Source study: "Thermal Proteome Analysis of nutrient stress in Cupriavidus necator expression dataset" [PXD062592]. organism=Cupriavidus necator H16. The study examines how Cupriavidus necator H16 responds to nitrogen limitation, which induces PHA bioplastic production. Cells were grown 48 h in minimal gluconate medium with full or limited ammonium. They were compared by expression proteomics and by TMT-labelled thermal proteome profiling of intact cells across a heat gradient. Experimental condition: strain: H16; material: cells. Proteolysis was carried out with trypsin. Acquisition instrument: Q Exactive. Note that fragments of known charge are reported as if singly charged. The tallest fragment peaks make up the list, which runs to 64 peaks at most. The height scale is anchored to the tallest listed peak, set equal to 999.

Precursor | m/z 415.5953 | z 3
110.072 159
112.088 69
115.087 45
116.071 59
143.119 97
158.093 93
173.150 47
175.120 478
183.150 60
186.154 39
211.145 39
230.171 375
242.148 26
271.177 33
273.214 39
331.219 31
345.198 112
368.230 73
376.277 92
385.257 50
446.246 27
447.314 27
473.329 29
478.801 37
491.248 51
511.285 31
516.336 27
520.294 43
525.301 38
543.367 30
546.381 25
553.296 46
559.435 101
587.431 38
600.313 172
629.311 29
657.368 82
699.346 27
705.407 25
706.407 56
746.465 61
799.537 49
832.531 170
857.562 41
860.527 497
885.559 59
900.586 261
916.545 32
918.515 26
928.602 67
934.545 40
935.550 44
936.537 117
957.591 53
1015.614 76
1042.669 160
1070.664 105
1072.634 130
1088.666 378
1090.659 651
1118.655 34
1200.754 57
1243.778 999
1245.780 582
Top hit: (tmt)-DTGK(tmt)PLR [98%]
Mods: a TMT 6/10/11-plex tag on the N-terminus and a TMT 6/10/11-plex tag on K4
Formula: C49[13C]8H99N13[15N]2O15
Explained intensity: 34%
Bond coverage: 4 of 6
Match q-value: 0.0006
Source protein: Aldehyde dehydrogenase family protein (H16_A0745, Q0KDM8)
Residues: 90-96
Protein's organism: Cupriavidus necator
Neutral mass: 1243.764 Da
Stretches of unproven order: G3-K4, P5-L6
Fragment ions:
175.120 y1
385.257 y3
799.537 y5
900.586 y6
345.198 b1
446.246 b2
860.527 b4
1070.664 b6
158.093 y1-NH3
271.177 y2-NH3
368.230 y3-NH3
832.531 a4
1042.669 a6
516.336 TGK(tmt) internal
112.088 Imm-R-NH3
230.171 intact tag